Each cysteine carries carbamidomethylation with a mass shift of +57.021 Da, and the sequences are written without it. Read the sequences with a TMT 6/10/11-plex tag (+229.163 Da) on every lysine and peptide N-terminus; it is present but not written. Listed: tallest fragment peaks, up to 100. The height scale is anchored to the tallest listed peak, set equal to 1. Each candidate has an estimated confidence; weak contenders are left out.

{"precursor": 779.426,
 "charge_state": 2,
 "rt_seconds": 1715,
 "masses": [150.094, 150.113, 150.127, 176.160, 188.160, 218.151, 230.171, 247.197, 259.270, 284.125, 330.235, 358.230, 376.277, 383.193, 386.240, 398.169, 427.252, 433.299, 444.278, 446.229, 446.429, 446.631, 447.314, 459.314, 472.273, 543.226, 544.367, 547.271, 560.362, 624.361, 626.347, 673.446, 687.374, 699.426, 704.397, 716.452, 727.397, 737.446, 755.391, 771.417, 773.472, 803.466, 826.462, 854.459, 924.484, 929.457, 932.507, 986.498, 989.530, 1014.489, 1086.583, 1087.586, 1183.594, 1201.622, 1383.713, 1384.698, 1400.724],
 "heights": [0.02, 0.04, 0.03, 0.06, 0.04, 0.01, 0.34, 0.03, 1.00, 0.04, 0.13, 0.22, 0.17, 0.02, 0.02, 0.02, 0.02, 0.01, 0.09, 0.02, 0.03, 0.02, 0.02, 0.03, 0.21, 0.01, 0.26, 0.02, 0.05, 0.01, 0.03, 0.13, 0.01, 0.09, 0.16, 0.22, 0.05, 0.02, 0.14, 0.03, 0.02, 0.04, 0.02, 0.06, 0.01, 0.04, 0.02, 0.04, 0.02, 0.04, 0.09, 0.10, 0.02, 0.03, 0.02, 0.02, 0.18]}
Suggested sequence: QNPGEVCPAK
Conf.: very high, 99%
Competing matches: -
Modifications: only the fixed ones
Matched intensity: 51%
Cleavages seen: 9 of 9
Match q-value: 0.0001
Source protein: Alkyl hydroperoxide reductase C (ahpC, P80239)
Position in protein: 160-169
Protein's organism: Bacillus subtilis
Order not fixed by the main ion series: none
Identified fragments: 230.171 [tag ion], 284.125 [int. PGE], 330.235 [a1], 358.230 [b1], 376.277 [y1], 383.193 [int. PGEV], 398.169 [int. NPGE], 444.278 [a2], 447.314 [y2], 472.273 [b2], 543.226 [int. PGEVC], 544.367 [y3], 626.347 [b4], 687.374 [y4-NH3], 704.397 [y4], 727.397 [a5], 755.391 [b5], 803.466 [y5], 826.462 [a6], 854.459 [b6], 932.507 [y6], 986.498 [a7], 989.530 [y7], 1014.489 [b7], 1086.583 [y8], 1087.586 [y8 isotope], 1183.594 [y9-NH3]

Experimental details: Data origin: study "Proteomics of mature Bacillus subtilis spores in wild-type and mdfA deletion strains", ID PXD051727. The sample was obtained from Bacillus subtilis PY79. Experimental condition: strain: PY79; material: mature spores; extract: high pH reversed-phase peptide fraction; fraction: 3. Protein cleavage by trypsin. Instrument: Orbitrap Fusion.